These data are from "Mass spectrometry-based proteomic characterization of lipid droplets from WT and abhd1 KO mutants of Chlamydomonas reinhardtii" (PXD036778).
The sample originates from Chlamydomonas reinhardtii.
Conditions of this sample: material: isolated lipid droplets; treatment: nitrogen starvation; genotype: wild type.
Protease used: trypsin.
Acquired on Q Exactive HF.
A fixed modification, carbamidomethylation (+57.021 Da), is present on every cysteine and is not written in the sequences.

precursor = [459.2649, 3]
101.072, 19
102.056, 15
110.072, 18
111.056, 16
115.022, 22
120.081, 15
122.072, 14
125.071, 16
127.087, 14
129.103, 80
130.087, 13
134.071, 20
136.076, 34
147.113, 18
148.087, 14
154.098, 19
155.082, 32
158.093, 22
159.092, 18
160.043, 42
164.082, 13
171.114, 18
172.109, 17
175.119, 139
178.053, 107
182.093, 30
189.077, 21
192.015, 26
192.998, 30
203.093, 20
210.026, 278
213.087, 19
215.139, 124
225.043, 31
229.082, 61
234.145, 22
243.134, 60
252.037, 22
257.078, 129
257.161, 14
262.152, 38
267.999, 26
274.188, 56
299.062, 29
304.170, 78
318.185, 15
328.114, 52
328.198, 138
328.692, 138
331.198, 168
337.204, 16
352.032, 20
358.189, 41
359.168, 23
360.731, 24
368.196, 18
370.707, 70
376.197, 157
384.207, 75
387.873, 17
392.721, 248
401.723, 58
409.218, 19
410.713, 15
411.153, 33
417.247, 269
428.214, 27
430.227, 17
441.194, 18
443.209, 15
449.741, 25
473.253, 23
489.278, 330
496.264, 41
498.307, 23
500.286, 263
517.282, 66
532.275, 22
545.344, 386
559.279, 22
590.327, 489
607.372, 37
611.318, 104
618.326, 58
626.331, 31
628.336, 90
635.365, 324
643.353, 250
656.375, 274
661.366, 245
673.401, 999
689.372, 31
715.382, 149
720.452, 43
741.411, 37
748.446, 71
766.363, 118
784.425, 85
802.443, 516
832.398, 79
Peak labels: 175.119 = y1 +R | 274.188 = y2 +V | 500.286 = y4 +PE | 628.336 = y5 +Q | 498.307 = b4 | 635.365 = b5 +H | 318.185 = b5²⁺ | 748.446 = b6 +L | 158.093 = y1-NH3 | 257.161 = y2-NH3 | 611.318 = y5-NH3 | 607.372 = a5 | 720.452 = a6 | 101.072 = immonium Q | 102.056 = immonium E | 110.072 = immonium H
Putative peptide: LLRDHLQPEVR - 0.90
Elemental formula: C60H102N20O17 | Calculated monoisotopic mass: 1374.7732 Da | Precursor error: -0.2 ppm | Explained intensity: 14% | Bonds covered: 6 of 10 | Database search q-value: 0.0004 | Protein match: Uncharacterized protein (CHLRE_08g358552v5, A0A2K3DG91) | Location: 68-78 | Neutral mass: 1374.773 Da | Residues whose order the peaks leave open: L1-D4, P8-E9